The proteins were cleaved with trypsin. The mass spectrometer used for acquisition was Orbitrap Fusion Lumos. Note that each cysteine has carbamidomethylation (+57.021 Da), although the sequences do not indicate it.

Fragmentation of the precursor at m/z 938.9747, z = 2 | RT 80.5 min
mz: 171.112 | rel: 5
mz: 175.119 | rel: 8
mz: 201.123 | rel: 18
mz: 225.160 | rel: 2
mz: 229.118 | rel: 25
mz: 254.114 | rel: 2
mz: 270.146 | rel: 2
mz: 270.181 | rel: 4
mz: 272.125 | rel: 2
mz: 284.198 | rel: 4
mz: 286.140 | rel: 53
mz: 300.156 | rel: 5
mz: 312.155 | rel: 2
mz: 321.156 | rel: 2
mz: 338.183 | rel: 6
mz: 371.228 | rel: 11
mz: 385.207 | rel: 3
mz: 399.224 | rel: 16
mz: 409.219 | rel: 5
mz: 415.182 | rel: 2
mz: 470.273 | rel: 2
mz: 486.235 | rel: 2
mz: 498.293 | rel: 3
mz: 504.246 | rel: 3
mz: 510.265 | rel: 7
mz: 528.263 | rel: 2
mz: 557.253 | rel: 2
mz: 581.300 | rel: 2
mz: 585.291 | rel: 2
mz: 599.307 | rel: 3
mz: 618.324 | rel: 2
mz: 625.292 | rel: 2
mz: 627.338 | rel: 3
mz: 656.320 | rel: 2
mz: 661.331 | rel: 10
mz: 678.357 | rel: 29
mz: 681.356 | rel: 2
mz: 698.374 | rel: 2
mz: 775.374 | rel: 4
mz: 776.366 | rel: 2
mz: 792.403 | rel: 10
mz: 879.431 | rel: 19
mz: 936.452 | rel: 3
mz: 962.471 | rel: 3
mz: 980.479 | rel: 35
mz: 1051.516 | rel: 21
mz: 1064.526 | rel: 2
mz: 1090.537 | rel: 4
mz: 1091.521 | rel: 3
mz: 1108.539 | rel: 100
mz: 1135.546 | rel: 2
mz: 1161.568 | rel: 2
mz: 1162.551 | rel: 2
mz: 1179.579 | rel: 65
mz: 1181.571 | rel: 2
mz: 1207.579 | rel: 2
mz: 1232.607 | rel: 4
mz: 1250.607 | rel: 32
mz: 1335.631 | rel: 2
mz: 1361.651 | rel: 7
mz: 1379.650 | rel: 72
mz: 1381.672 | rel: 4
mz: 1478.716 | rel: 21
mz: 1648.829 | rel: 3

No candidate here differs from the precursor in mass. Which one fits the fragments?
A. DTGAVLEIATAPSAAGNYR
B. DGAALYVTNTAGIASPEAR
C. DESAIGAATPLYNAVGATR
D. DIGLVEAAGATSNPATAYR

Option D. b and y ions matched to peaks: 3 for A, 1 for B, 2 for C and 22 for D.

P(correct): 99%
Peak labels:
ion	m/z
internal-IG	171.112
y1	175.119
a2	201.123
b2	229.118
internal-EAA-18	254.114
internal-PAT	270.146
internal-GLV	270.181
internal-EAA	272.125
internal-IGL	284.198
b3	286.140
internal-VEA	300.156
y2-17	321.156
y2	338.183
a4	371.228
b4	399.224
y3	409.219
b5	498.293
internal-PATAY	504.246
y4	510.265
y5	581.300
b6	627.338
y6-17	661.331
y6	678.357
b7	698.374
y7-17	775.374
y7	792.403
y8	879.431
y9-18	962.471
y9	980.479
y10	1051.516
y11-18	1090.537
y11-17	1091.521
y11	1108.539
y12-18	1161.568
y12-17	1162.551
y12	1179.579
b13-18	1181.571
y13-18	1232.607
y13	1250.607
y14-18	1361.651
y14	1379.650
y15	1478.716
y17	1648.829